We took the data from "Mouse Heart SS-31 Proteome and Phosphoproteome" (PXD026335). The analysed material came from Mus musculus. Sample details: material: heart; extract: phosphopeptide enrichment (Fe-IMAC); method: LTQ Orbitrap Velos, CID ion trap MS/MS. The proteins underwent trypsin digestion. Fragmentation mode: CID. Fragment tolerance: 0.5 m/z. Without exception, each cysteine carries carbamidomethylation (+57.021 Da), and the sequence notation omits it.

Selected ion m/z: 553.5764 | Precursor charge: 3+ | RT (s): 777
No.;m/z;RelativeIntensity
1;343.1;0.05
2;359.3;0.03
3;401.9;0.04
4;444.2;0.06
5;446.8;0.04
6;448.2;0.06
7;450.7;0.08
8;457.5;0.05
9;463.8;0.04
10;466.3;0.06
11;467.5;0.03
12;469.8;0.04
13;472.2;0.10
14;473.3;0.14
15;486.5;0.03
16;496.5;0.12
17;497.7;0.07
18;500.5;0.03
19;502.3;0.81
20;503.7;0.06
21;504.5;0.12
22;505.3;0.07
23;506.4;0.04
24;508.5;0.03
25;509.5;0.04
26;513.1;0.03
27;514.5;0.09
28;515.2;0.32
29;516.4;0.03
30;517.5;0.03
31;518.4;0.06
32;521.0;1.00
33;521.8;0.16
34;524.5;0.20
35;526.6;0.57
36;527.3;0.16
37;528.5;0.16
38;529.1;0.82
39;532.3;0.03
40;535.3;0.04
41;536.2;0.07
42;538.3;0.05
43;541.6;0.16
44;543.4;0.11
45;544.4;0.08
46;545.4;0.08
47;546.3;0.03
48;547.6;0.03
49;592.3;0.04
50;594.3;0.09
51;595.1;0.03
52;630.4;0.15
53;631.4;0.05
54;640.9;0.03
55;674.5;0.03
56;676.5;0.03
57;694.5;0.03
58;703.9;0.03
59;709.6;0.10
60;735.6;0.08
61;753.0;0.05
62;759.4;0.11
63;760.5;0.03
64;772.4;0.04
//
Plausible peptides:
1. GPSHS(+79.97)PEKESAEAPR	85%
2. GPS(+79.97)HSPEKESAEAPR	10%
Positional isomers that this scan does not fully resolve.
Error: -1.4 ppm; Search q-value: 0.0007; Protein: Cardiac-enriched FHL2-interacting protein (CEFIP, D3Z1D3); Precursor neutral mass: 1657.707 Da; Stretches of unproven order: G1-S3, H4-E7, E12-R15
Identified fragments, assuming the first:
m/z 472.2: y4+
m/z 543.4: y5+
m/z 630.4: y6+
m/z 759.4: y7+
m/z 709.6: y12++
m/z 473.3: y12+++
m/z 772.4: b7+
m/z 515.2: b9++
m/z 594.3: b11++
m/z 448.2: b5-H3PO4+
m/z 401.9: b8-H3PO4++
m/z 466.3: b9-H3PO4++
m/z 502.3: y13+++ or y14-H3PO4+++
m/z 521.0: precursor-H3PO4+++
m/z 631.4: y6+ M+1
m/z 760.5: y7+ M+1